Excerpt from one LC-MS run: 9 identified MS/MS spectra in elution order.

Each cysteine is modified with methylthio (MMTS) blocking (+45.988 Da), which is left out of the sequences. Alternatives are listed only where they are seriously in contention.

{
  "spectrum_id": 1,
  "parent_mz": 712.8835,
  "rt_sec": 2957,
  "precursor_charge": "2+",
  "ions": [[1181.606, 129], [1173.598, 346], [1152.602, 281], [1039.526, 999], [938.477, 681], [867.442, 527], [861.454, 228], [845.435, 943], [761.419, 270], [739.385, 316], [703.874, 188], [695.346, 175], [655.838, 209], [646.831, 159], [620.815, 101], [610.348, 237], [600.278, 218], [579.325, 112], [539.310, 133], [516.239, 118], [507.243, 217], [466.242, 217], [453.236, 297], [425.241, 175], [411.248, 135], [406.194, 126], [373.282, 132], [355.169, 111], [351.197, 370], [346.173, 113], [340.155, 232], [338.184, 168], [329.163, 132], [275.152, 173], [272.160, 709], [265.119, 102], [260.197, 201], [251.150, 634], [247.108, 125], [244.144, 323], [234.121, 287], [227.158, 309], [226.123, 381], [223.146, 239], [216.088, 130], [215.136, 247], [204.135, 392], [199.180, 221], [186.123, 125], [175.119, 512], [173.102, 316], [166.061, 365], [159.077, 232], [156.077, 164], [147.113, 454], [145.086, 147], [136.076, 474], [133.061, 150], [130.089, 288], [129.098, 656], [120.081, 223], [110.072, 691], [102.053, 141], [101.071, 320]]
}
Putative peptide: IHSQIPQITSDGK via the M+1 peak, 0.99
Ions assigned: 101.071 -> imm. Q, 110.072 -> imm. H, 130.089 -> y1-NH3, 147.113 -> y1, 186.123 -> y2-H2O, 204.135 -> y2, 251.150 -> b2, 338.184 -> b3, 406.194 -> y4, 466.242 -> b4, 507.243 -> y5, 579.325 -> b5, 646.831 -> y12-H2O++, 655.838 -> y12++, 703.874 -> parent-NH3++, 845.435 -> y8, 1173.598 -> y11

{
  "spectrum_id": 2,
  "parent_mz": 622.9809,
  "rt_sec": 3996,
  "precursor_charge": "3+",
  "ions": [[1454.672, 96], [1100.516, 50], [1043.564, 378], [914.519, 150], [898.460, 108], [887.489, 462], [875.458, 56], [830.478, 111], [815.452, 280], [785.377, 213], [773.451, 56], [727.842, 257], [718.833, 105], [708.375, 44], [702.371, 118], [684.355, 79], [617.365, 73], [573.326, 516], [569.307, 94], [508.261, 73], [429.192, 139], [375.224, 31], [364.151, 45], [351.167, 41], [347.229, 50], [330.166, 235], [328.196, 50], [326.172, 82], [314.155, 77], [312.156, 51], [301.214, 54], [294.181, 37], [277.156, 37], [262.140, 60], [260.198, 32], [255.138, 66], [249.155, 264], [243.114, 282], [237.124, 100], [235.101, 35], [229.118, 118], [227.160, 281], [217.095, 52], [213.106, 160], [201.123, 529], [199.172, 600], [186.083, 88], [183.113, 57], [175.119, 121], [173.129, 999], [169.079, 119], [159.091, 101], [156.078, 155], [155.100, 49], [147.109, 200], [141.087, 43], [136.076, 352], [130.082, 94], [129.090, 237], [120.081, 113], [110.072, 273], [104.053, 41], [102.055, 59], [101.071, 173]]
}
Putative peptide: LIGQPDTDQLSEGHLDK via the M+1 peak, 0.85
Ions assigned: 101.071 -> imm. Q, 102.055 -> imm. E, 110.072 -> imm. H, 262.140 -> y2, 375.224 -> y3, 569.307 -> y5, 718.833 -> y13-H2O++, 727.842 -> y13++, 785.377 -> y7, 898.460 -> y8, 1454.672 -> y13

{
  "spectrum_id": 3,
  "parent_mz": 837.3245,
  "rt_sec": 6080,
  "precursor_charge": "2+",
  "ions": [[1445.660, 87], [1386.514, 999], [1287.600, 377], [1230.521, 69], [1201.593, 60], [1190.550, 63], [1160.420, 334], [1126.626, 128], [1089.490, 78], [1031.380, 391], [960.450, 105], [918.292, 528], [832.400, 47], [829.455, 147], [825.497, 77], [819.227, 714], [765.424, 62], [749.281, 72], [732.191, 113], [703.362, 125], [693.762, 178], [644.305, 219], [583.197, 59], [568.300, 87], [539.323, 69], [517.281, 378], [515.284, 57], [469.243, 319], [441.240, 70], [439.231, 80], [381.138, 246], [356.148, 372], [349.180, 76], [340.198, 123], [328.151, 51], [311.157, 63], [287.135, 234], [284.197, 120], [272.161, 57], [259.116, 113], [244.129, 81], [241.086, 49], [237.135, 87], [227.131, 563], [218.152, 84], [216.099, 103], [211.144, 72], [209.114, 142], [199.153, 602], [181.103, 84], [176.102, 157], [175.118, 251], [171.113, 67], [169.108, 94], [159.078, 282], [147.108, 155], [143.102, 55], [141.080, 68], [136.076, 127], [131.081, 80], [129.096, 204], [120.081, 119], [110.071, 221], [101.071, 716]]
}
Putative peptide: TGQPEELVSCSDCGR via the M+1 peak, 0.99
Ions assigned: 101.071 -> imm. Q, 131.081 -> a2, 159.078 -> b2, 175.118 -> y1, 287.135 -> b3, 381.138 -> y3, 568.300 -> int PEELV, 583.197 -> y5, 693.762 -> y12++, 732.191 -> y6, 749.281 -> y13-NH3++, 819.227 -> y7, 918.292 -> y8, 1031.380 -> y9, 1160.420 -> y10, 1386.514 -> y12

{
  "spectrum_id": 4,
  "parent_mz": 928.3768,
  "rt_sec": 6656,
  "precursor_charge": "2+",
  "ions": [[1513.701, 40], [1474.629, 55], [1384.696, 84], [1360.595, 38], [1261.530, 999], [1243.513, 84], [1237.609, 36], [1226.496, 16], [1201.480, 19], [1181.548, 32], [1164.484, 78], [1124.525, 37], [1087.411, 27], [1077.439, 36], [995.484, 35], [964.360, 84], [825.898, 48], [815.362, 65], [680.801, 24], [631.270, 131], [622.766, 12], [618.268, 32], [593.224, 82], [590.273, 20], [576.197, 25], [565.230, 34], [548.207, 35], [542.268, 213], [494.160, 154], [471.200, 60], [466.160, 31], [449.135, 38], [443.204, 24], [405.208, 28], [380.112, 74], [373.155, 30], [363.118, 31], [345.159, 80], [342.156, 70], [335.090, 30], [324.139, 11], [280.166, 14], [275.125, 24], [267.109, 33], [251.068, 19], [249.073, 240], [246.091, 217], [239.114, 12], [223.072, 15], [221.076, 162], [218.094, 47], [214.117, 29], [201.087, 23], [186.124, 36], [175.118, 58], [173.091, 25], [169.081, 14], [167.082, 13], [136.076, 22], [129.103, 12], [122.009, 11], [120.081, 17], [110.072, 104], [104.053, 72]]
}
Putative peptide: CVMNVPSLCGTDHTER via the M+2 peak, 0.99
Ions assigned: 104.053 -> imm. M, 110.072 -> imm. H, 122.009 -> a1, 175.118 -> y1, 186.124 -> int NV-CO, 214.117 -> int NV, 218.094 -> int MN-CO, 221.076 -> a2, 239.114 -> int HT, 246.091 -> int MN, 249.073 -> b2, 345.159 -> int VMN, 380.112 -> b3, 405.208 -> y3, 466.160 -> a4, 494.160 -> b4, 542.268 -> y4, 565.230 -> a5, 576.197 -> b5-NH3, 593.224 -> b5, 631.270 -> y11++, 680.801 -> y12++, 815.362 -> y7, 964.360 -> y8, 1077.439 -> y9, 1164.484 -> y10, 1243.513 -> y11-H2O, 1261.530 -> y11, 1360.595 -> y12, 1474.629 -> y13

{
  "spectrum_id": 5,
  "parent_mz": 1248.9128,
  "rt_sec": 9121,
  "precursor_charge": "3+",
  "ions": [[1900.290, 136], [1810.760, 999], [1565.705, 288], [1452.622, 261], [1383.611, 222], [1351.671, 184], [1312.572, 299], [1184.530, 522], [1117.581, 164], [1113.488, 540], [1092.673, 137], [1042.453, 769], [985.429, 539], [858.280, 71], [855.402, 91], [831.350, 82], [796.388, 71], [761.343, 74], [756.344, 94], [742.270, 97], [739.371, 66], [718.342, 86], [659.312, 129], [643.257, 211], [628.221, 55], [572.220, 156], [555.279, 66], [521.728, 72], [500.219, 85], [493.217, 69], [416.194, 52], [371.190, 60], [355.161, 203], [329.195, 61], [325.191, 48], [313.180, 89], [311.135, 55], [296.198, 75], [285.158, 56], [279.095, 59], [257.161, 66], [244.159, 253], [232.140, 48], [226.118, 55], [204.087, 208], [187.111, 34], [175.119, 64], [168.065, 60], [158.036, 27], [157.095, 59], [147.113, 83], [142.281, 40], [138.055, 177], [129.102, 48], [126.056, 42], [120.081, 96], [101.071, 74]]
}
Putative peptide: DYLGDFIEHYAQLGPSSPEQLAQAAGPGGDEGGSGPR via the M+1 peak, 0.90
Ions assigned: 101.071 -> imm. Q, 120.081 -> imm. F, 175.119 -> y1, 226.118 -> int AGP, 279.095 -> b2, 329.195 -> y3, 355.161 -> int PEQ, 371.190 -> int EQL, 493.217 -> y11++, 500.219 -> int HYAQ, 521.728 -> y12++, 659.312 -> y7, 831.350 -> y9, 985.429 -> y11, 1042.453 -> y12, 1113.488 -> y13, 1184.530 -> y14, 1312.572 -> y15, 1383.611 -> y16, 1452.622 -> b12, 1565.705 -> b13

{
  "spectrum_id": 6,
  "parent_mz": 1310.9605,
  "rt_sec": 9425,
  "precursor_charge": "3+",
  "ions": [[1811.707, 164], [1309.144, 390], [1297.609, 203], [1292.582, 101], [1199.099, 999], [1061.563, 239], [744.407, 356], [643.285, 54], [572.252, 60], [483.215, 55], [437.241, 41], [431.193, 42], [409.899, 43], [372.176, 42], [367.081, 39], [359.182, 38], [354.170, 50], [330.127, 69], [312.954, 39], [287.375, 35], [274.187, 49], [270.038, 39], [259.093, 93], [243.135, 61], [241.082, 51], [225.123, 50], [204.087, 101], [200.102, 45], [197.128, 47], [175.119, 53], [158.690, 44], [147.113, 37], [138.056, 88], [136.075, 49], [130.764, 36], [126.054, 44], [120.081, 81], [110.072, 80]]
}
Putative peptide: EIEEAAQFATTDPEPPLEELGNHIYFNEPPFEVR via the M+2 peak, 0.90
Ions assigned: 110.072 -> imm. H, 120.081 -> imm. F, 136.075 -> imm. Y, 175.119 -> y1, 200.102 -> int AQ, 225.123 -> b2-H2O, 241.082 -> int EE-H2O, 243.135 -> b2, 259.093 -> int EE, 274.187 -> y2, 330.127 -> int EEA, 354.170 -> b3-H2O, 372.176 -> b3, 437.241 -> int EPPL, 483.215 -> b4-H2O, 572.252 -> b5, 643.285 -> b6, 744.407 -> y6, 1199.099 -> y20++, 1297.609 -> y10

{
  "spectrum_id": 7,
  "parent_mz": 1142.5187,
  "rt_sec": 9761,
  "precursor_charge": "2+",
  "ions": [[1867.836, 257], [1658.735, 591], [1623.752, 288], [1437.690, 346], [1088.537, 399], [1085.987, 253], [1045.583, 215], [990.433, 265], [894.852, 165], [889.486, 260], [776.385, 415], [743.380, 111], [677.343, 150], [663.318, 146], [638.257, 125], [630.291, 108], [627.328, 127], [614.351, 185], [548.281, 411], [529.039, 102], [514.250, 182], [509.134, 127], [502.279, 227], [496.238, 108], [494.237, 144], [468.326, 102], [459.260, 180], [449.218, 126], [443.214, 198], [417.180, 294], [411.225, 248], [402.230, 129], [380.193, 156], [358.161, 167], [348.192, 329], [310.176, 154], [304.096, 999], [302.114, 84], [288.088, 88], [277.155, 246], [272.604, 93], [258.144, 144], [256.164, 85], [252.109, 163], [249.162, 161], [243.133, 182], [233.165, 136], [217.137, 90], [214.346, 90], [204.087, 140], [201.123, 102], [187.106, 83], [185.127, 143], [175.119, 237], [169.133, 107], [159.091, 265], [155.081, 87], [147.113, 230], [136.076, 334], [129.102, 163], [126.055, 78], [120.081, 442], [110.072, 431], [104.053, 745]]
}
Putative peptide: N[+0.9840]GMIEDWDSFQAILDHTYK, 0.90
Ions assigned: 104.053 -> imm. M, 110.072 -> imm. H, 120.081 -> imm. F, 129.102 -> y1-H2O, 136.076 -> imm. Y, 147.113 -> y1, 159.091 -> imm. W, 185.127 -> int AI, 243.133 -> int IE, 302.114 -> int DW, 304.096 -> b3, 310.176 -> y2, 358.161 -> int IED, 411.225 -> y3, 417.180 -> b4, 548.281 -> y4, 663.318 -> y5, 776.385 -> y6, 889.486 -> y7, 1437.690 -> y12, 1623.752 -> y13, 1867.836 -> y15

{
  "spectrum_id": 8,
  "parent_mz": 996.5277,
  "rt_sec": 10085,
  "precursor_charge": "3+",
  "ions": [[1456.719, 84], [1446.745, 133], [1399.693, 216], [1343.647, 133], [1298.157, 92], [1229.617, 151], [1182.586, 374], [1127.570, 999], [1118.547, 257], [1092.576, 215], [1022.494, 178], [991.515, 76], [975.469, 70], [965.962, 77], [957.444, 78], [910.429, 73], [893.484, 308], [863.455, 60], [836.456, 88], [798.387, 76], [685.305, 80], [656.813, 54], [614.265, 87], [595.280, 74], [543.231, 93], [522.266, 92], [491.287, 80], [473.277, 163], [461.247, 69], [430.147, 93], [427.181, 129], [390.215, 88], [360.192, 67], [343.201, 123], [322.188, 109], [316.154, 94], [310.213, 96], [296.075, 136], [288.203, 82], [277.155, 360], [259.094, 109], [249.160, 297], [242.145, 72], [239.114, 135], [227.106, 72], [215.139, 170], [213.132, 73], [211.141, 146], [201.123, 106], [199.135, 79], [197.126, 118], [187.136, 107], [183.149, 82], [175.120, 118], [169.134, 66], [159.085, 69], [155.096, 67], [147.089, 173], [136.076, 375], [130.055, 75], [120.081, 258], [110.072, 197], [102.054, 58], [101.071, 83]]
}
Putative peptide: YLLTLQPIISEEELNHTQELVAEFR via the M+2 peak, 0.99
Ions assigned: 101.071 -> imm. Q, 102.054 -> imm. E, 110.072 -> imm. H, 120.081 -> imm. F, 136.076 -> imm. Y, 175.120 -> y1, 197.126 -> int LT-H2O, 201.123 -> int IS, 215.139 -> int LT, 239.114 -> int HT, 249.160 -> a2, 259.094 -> int EE, 277.155 -> b2, 322.188 -> y2, 473.277 -> b4-H2O, 491.287 -> b4, 522.266 -> y4, 863.455 -> y7, 957.444 -> y16-NH3++, 965.962 -> y16++, 991.515 -> y8, 1022.494 -> y17++, 1092.576 -> y9, 1118.547 -> y19-H2O++, 1127.570 -> y19++, 1182.586 -> y20-H2O++, 1229.617 -> y10, 1343.647 -> y11

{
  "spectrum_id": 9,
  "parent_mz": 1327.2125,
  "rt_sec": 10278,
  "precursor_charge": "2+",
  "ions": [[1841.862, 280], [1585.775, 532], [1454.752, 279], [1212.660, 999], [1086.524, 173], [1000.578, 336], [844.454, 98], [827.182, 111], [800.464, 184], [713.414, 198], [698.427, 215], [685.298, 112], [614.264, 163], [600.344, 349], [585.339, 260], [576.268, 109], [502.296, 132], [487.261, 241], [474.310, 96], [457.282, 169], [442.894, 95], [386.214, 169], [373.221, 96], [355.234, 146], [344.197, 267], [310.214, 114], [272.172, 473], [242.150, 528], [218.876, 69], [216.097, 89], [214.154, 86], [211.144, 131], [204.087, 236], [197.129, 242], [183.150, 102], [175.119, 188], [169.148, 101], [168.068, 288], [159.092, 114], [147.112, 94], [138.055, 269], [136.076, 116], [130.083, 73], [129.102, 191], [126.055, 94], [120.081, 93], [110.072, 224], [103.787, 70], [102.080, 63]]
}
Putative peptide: LQLPVFLQQMQNPDSLSILTNPR via the M+1 peak, 0.98
Ions assigned: 120.081 -> imm. F, 175.119 -> y1, 183.150 -> int LP-CO, 197.129 -> int PV, 211.144 -> int LP, 214.154 -> a2, 216.097 -> int TN, 242.150 -> b2, 272.172 -> y2, 310.214 -> int LPV, 344.197 -> int PVF, 355.234 -> b3, 386.214 -> y3, 457.282 -> int LPVF, 487.261 -> y4, 585.339 -> int PVFLQ, 600.344 -> y5, 698.427 -> b6, 800.464 -> y7, 1000.578 -> y9, 1212.660 -> y11, 1454.752 -> y13

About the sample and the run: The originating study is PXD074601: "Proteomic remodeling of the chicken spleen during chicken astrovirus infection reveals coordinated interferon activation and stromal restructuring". The sample was taken from Gallus gallus. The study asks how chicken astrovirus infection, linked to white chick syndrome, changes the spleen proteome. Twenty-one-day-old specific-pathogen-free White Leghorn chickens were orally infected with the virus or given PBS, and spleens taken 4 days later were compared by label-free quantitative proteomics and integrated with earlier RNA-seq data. Experimental condition: strain: specific-pathogen-free White Leghorn; material: spleen; time: 4 days post-infection. Enzymatic digestion was performed using trypsin. The spectra were recorded on Q Exactive.